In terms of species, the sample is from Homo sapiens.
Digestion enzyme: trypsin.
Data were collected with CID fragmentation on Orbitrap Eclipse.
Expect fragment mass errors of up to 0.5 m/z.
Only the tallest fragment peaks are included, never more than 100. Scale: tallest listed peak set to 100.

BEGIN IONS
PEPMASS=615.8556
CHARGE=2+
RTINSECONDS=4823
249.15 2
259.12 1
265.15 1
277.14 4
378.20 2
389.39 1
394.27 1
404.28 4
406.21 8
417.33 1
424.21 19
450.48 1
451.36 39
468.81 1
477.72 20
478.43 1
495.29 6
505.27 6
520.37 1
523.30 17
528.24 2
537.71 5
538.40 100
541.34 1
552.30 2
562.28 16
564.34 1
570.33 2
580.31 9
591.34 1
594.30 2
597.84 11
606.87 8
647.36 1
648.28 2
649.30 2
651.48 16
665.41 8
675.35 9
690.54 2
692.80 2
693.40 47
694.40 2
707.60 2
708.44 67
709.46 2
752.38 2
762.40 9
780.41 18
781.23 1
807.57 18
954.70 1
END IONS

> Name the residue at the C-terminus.
Lysine [K].

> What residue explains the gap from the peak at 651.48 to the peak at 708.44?
The gap amounts to 56.96; the matching residue is glycine (G) at residue mass 57.02.

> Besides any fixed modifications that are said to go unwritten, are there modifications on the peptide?
Yes. To be listed: a TMTpro tag on K8.

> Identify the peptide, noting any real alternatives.
EFFVGLSK(tmtpro)
How sure: high
Alternative assignments: none

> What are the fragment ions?
b_2	277.14
y_5++	404.28
b_3-H2O	406.21
b_3	424.21
y_1	451.36
y_6++	477.72
a_4	495.29
b_4-H2O	505.27
b_4	523.30
y_2	538.40
b_5-H2O	562.28
b_5	580.31
prec-H2O++	606.87
y_3	651.48
a_6	665.41
b_6-H2O	675.35
b_6	693.40
b_6 iso1	694.40
y_4	708.44
y_4 iso1	709.46
b_7-H2O	762.40
b_7	780.41
b_7 iso1	781.23
y_5	807.57

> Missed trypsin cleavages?
No, none.

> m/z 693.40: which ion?
That peak, m/z 693.40, is b_6: the first 6 residues (EFFVGL), charge 1+.